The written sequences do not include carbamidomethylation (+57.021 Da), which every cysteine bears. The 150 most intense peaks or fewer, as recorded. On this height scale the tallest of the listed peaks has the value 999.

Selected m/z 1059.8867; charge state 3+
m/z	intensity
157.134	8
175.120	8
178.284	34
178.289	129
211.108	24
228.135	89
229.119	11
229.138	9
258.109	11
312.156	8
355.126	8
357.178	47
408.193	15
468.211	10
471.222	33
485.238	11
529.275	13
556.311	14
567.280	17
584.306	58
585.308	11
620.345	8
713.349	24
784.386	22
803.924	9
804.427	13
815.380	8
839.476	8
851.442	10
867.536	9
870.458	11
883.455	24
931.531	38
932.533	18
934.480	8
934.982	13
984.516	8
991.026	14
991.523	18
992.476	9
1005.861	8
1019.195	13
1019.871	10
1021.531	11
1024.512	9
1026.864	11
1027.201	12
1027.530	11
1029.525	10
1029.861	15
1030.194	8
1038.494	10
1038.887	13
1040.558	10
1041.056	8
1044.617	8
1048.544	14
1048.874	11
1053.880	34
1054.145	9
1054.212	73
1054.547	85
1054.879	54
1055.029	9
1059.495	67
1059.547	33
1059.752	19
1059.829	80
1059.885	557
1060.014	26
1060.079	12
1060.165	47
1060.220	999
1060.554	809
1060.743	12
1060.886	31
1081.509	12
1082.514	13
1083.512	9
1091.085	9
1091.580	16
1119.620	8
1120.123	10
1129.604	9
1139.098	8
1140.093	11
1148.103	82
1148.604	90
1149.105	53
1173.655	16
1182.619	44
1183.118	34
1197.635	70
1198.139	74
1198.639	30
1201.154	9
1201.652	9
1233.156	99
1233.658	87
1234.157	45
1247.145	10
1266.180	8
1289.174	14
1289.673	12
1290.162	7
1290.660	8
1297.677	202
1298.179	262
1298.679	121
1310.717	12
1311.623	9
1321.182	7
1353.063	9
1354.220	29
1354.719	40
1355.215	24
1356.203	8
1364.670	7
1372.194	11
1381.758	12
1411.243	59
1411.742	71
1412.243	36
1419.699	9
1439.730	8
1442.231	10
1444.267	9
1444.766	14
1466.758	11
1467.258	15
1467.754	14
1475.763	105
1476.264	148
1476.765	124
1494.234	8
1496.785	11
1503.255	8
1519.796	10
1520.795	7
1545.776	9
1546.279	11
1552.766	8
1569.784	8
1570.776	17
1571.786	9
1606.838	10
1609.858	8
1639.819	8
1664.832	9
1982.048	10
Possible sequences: {"VQENIEAVNTVLEEIDAHEIPTLLVM(ox)NK": "almost certain, 99%"}
PTMs: oxidation on M26
Molecular formula: C138H229N35O48S
Calculated mass: 3176.6275 Da
Precursor mass error: +3.4 ppm
Matched intensity: 51%
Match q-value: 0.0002
From protein: GTPase HflX (hflX, P25519)
Protein positions: 291-318
Organism: Escherichia coli
Peak annotations: 1059.89 = precursor+++, 1298.18 = y23++ M+1, 1297.68 = y23++, 1476.26 = y26++ M+1, 1476.77 = y26++ M+2, 1298.68 = y23++ M+2, 1475.76 = y26++, 1233.16 = y22++, 1148.60 = y20++ M+1, 228.14 = b2, 1233.66 = y22++ M+1, 1054.55 = precursor-NH3+++ M+1, 1148.10 = y20++, 1054.21 = precursor-NH3+++, 1411.74 = y25++ M+1, 1411.24 = y25++, 584.31 = b5, 1054.88 = precursor-NH3+++ M+2, 1149.11 = y20++ M+2, 357.18 = b3, 1234.16 = y22++ M+2, 1354.72 = y24++ M+1, 931.53 = y8, 1412.24 = y25++ M+2, 1053.88 = precursor-H2O+++, 471.22 = b4, 1354.22 = y24++, 1355.22 = y24++ M+2, 211.11 = b2-NH3, 883.46 = b8, 713.35 = b6, 784.39 = b7, 991.52 = y17++ M+1, 932.53 = y8 M+1, 567.28 = b5-NH3, 1173.66 = y10, 1091.58 = y19++ M+1, 408.19 = y3, 1467.26 = y26-H2O++ M+1, 1467.75 = y26-H2O++ M+2, 1289.17 = y23-NH3++, 991.03 = y17++, 556.31 = a5, 934.98 = y16++ M+1, 1289.67 = y23-NH3++ M+1, 1027.20 = y27+++ M+1, 1381.76 = y12, 229.12 = int(ID), 1466.76 = y26-H2O++, 585.31 = b5 M+1, 1027.53 = y27+++ M+2, 1026.86 = y27+++, 1496.79 = y13, 485.24 = int(QENI), 258.11 = int(QE), 1040.56 = y18++, 867.54 = y8-CH4SO, 229.14 = b2 M+1, 1201.15 = y22-CH4SO++, 1201.65 = y22-CH4SO++ M+1, 1664.83 = b15-NH3, 1091.09 = y19++, 1044.62 = y9, 934.48 = y16++, 1041.06 = y18++ M+1, 1609.86 = y14, 1139.10 = y20-H2O++, 620.35 = y5

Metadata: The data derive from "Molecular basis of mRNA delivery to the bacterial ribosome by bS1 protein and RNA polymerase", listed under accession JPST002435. The sample derives from Escherichia coli. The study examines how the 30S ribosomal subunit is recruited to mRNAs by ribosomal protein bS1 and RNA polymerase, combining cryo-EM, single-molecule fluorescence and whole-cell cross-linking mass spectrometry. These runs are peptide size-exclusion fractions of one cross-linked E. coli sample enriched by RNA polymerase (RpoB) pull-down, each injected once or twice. Experimental condition: fraction: peptide SEC fraction 6. Digestion: trypsin. MS2 spectra: HCD, acquired on Orbitrap Fusion Lumos.